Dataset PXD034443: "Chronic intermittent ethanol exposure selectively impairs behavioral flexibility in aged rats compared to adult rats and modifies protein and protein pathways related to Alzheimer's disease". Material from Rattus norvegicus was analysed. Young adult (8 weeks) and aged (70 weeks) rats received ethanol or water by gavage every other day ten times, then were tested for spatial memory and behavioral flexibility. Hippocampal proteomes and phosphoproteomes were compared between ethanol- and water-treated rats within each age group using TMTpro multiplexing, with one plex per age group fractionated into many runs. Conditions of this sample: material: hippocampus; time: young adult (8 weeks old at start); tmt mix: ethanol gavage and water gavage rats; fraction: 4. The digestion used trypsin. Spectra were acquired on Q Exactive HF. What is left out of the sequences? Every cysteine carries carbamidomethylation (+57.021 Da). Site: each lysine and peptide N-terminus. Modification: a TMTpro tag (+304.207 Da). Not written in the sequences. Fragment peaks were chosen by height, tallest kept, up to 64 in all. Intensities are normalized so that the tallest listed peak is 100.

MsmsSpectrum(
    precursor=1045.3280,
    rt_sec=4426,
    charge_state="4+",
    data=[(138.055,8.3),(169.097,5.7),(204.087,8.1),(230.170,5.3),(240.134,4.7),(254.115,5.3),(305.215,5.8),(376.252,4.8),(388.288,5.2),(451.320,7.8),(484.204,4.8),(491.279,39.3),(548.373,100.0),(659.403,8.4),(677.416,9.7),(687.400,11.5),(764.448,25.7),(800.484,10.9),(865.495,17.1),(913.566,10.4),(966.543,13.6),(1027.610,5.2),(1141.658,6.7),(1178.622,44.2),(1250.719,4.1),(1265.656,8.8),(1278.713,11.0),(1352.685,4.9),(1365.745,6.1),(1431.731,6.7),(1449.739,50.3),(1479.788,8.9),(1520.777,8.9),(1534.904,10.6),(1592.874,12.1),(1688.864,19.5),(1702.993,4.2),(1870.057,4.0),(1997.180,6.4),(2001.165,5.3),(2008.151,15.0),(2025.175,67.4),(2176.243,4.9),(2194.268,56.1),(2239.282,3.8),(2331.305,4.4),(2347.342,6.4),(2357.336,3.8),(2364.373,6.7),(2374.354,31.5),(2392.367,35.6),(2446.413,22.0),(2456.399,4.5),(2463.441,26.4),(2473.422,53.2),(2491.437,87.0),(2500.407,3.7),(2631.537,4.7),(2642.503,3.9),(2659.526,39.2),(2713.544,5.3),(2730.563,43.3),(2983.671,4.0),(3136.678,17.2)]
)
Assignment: ADPVLLNNHSNLKPAPTVPAAPSSPDTTSEPK [near certain]
Calculated monoisotopic mass: 4177.2841 Da
Measured neutral mass: 4177.283 Da
Residues the ladder does not order: P3-V4, P14-V18, P19-A20, P25-D26
Fragment assignments: 548.373 = y2, 2025.175 = b13, 2473.422 = b18-NH3, 1449.739 = y11, 1178.622 = y8, 491.279 = b2, 2374.354 = b17-NH3, 764.448 = y4, 1688.864 = y14, 865.495 = y5, 2008.151 = b13-NH3, 966.543 = y6, 1592.874 = b12, 687.400 = b4, 1278.713 = b9, 800.484 = b5, 913.566 = b6, 677.416 = y3, 1520.777 = y12, 1479.788 = b11, 1265.656 = y9, 659.403 = y3-H2O, 451.320 = y1, 1141.658 = b8, 1431.731 = y11-H2O, 1997.180 = a13, 1365.745 = b10, 305.215 = cleaved tag, 169.097 = int. PA, 1027.610 = b7, 2176.243 = b15-NH3, 1352.685 = y10, 376.252 = b1, 484.204 = int. PSSPD, 240.134 = int. PAA, 1250.719 = a9, 2983.671 = b24-NH3